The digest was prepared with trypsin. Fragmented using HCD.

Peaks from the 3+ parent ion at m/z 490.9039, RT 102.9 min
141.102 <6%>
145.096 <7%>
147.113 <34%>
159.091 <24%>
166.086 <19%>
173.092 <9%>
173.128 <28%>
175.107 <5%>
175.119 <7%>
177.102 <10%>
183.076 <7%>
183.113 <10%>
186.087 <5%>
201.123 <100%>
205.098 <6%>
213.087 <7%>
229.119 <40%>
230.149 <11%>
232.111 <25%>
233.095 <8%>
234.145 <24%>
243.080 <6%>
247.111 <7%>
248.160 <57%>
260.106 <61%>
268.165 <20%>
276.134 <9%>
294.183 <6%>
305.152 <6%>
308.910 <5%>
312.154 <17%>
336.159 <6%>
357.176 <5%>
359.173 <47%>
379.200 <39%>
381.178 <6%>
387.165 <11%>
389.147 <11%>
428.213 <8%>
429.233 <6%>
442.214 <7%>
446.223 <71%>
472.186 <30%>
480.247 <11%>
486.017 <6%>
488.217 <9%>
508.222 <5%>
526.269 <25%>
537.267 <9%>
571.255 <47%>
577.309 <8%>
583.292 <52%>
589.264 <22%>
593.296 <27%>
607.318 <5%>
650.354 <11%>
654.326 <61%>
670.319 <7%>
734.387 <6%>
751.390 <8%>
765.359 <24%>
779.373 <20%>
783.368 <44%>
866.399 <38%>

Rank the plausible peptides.
VC[+57.0215]VETVEAGFMTK 99%

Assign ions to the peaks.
{"201.123": "int TV", "260.106": "b2", "654.326": "y6", "248.160": "y2", "583.292": "y5", "359.173": "b3", "571.255": "b5-18", "783.368": "y7", "229.119": "int VE", "379.200": "y3", "147.113": "y1", "173.128": "int TV-28", "232.111": "a2", "526.269": "y4", "765.359": "y7-18", "589.264": "b5", "389.147": "int C[+57.0215]VE", "230.149": "y2-18", "183.113": "int TV-18", "177.102": "int GF-28", "488.217": "b4", "276.134": "int AGF", "233.095": "int MT", "670.319": "b6-18", "205.098": "int GF", "429.233": "int VETV", "357.176": "int VEAG"}

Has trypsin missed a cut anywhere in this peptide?
No missed sites.

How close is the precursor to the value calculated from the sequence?
The computed m/z is 490.9038; the error is therefore +0.3 ppm.